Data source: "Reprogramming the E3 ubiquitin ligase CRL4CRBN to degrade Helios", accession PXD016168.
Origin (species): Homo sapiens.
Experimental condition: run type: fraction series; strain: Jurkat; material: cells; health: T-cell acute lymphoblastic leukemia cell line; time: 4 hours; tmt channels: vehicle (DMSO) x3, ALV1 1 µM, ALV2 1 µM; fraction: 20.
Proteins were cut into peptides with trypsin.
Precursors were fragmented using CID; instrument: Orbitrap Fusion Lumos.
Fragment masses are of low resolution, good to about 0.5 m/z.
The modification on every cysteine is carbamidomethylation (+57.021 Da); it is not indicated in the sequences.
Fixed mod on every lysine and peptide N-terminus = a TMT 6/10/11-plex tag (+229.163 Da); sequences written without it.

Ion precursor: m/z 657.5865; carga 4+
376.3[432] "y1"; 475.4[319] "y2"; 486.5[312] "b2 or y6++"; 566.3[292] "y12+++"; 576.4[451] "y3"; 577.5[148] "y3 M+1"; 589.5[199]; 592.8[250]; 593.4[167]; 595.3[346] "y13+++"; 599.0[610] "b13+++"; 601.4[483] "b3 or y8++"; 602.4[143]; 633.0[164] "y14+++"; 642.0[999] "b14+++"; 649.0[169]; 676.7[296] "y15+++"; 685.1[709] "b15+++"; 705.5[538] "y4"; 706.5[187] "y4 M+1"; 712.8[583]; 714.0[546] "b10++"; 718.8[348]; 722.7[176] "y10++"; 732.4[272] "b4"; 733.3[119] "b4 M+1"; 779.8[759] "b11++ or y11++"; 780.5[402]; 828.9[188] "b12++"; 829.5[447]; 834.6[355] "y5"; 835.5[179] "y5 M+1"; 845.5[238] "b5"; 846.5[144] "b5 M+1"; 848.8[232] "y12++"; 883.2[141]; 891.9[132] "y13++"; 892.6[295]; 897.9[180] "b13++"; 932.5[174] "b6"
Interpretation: QQDMISHDELMVHEETVK
Confidence: 0.99
Modifications: only the fixed ones; Calculated monoisotopic mass: 2626.3137 Da; Precursor error: +1.2 ppm; Matched intensity: 76%; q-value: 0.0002; Source protein: Zinc finger protein 148 (ZNF148, Q9UQR1); Residues: 71-88; Protein's organism: Homo sapiens; Observed mass: 2626.317 Da; Order not fixed by the main ion series: Q1-D3, H7-D8, E9-L10, M11-V12